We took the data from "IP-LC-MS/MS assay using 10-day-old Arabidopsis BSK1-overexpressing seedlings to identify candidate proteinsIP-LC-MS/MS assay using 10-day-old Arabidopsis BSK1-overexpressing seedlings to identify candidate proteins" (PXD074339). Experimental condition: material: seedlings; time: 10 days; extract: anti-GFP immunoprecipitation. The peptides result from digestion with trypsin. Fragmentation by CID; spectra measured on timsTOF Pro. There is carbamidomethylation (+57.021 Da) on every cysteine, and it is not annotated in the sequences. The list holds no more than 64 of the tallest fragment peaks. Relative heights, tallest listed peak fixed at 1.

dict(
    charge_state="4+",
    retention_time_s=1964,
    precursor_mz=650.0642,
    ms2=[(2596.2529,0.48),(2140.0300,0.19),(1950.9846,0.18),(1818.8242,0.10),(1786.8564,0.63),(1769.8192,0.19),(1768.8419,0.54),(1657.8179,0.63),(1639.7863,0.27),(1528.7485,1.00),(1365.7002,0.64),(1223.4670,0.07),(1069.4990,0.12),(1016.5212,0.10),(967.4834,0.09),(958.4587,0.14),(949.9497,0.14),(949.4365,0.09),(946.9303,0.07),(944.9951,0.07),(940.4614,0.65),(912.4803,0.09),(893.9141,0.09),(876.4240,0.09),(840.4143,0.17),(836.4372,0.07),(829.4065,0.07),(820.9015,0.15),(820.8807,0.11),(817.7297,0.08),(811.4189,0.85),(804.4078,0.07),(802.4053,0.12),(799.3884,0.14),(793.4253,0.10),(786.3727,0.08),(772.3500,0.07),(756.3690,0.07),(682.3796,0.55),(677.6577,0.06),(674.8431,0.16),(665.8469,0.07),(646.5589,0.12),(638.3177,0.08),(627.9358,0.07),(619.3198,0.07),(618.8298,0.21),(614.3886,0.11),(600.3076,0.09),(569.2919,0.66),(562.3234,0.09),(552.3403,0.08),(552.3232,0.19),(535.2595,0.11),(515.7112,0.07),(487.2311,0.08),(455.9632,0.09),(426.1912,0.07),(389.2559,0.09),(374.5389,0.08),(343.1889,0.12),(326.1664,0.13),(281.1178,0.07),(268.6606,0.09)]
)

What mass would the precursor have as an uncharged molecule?
2596.228 Da, where the mass equals 4 times (m/z − 1.00728).

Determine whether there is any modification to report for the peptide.
Negative.

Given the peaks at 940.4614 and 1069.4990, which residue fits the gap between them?
The spacing of 129.0376 matches glutamate (E), whose residue mass is 129.0426.

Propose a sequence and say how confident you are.
WRPELEEEYEDREGNIYNKK
Probability correct: 99%

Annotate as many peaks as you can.
b2-17: 326.1664
b2: 343.1889
y9^3+: 374.5389
y3: 389.2559
b8^2+: 535.2595
y4: 552.3232
b4: 569.2919
y10^2+: 618.8298
y11-17^2+: 674.8431
b5: 682.3796
y12-17^2+: 756.3690
b6-18: 793.4253
y19^3+: 804.4078
b6: 811.4189
b19^3+: 817.7297
y13-17^2+: 820.8807
y13^2+: 829.4065
y14^2+: 893.9141
b7: 940.4614
y15-18^2+: 949.4365
y15-17^2+: 949.9497
y15^2+: 958.4587
b8: 1069.4990
y11: 1365.7002
y12: 1528.7485
y13-18: 1639.7863
y13: 1657.8179
y14-18: 1768.8419
y14-17: 1769.8192
y14: 1786.8564
b14: 1818.8242
y17-18: 2140.0300